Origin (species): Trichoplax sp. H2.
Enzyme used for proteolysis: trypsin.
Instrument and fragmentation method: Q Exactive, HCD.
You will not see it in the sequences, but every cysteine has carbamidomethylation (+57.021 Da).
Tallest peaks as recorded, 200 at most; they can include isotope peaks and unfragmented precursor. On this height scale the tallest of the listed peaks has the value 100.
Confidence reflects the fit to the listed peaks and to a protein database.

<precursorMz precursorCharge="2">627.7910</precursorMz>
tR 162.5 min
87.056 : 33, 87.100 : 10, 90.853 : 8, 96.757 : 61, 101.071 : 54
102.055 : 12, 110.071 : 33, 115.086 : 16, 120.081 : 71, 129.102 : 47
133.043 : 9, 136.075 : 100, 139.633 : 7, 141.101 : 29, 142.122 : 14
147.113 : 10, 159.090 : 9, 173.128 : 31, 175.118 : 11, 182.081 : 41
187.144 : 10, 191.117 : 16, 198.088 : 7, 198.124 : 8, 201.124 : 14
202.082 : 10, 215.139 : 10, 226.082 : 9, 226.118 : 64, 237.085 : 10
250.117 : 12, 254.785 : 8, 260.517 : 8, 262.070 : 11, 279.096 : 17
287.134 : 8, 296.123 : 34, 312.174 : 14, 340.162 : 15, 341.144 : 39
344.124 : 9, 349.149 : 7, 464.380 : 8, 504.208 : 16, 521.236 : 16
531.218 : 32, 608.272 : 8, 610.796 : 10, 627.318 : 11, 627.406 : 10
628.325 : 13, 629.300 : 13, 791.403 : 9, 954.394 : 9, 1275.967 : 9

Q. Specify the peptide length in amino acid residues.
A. It contains 11 residues.

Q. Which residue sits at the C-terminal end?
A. Y, that is, tyrosine.

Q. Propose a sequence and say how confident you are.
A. QASNFVSPQNY [near certain, 99%]

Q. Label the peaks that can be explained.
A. 87.06 immonium N; 101.07 a1; 120.08 immonium F; 136.08 immonium Y; 182.08 y1; 279.10 y2-NH3; 287.13 b3; 296.12 y2; 340.16 internal-PQN; 349.15 internal-SNF; 504.21 y4-NH3; 521.24 y4; 531.22 b5-NH3; 608.27 y5

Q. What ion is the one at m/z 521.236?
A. m/z 521.236 corresponds to y4, i.e. the last 4 residues (PQNY), charge 1+.